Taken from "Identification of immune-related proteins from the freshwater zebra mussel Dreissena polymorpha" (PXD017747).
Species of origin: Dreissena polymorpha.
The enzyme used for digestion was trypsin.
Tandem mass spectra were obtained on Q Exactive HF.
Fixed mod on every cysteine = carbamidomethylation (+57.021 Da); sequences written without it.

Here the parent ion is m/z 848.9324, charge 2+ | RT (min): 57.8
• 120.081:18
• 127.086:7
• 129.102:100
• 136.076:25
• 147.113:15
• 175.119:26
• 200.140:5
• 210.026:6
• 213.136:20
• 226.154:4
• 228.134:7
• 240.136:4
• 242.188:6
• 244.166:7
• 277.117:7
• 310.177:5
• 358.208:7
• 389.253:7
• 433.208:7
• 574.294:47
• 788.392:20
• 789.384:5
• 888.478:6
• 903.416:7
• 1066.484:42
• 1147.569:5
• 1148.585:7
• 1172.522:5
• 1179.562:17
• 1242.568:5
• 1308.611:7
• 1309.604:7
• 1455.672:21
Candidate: LKFEIYDVDSPSQR (0.98)
PTMs: none
Monoisotopic mass: 1695.8468 Da
Mass error: +2.0 ppm
Matched intensity: 53%
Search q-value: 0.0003
From protein: C2 domain-containing protein (DPMN_004836, A0A9D4MSB7)
Protein positions: 60-73
Labelled peaks: 175.119 [y_1], 574.294 [y_5], 788.392 [y_7], 903.416 [y_8], 1066.484 [y_9], 1179.562 [y_10], 1308.611 [y_11], 1455.672 [y_12], 242.188 [b_2], 389.253 [b_3], 277.117 [int(FE)], 120.081 [immonium F], 136.076 [immonium Y], 1309.604 [y_11+i]